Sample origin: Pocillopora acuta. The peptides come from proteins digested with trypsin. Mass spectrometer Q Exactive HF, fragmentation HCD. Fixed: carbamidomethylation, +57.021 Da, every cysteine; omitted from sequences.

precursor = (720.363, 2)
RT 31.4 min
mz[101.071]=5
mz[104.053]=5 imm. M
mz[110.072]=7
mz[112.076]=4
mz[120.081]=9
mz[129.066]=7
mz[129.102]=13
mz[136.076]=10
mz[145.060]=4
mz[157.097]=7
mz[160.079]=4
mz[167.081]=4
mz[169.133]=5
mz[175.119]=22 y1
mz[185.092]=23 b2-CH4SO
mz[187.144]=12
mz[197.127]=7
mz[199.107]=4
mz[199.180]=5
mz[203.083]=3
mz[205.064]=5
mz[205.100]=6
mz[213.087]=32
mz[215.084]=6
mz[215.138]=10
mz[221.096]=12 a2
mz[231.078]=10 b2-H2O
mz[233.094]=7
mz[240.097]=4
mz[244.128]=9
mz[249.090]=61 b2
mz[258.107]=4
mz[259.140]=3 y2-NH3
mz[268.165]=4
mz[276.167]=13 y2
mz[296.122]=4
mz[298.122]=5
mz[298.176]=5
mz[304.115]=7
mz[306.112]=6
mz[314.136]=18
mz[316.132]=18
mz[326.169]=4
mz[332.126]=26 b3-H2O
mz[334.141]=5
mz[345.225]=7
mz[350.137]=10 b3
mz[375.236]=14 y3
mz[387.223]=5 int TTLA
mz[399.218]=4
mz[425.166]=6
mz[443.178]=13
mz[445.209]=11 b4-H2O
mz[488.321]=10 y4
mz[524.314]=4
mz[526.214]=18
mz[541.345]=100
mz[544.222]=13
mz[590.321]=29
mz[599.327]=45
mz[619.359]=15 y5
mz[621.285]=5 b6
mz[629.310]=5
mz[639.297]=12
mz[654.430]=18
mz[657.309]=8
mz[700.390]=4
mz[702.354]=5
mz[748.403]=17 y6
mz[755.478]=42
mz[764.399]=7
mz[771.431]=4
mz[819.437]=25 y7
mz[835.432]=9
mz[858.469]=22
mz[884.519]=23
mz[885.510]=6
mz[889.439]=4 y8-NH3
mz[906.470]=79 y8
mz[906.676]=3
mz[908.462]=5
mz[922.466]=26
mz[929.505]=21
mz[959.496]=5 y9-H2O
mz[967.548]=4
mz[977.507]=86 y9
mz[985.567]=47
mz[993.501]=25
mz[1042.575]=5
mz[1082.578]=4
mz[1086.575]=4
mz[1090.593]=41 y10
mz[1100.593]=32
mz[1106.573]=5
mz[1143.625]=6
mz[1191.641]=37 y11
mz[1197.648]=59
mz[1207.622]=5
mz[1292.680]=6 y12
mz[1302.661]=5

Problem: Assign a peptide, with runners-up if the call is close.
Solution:
* M(ox)TTLASAEMIVTR [99%]
Probable co-eluting peptide: SGVPDTETIPVGLR, 2+, precursor 720.89. Ions: b2 145.060, b3 244.128, y3 345.225, y5 541.345, y6 654.430, y7 755.478, y8 884.519, y9 985.567, y10 1100.593, y11 1197.648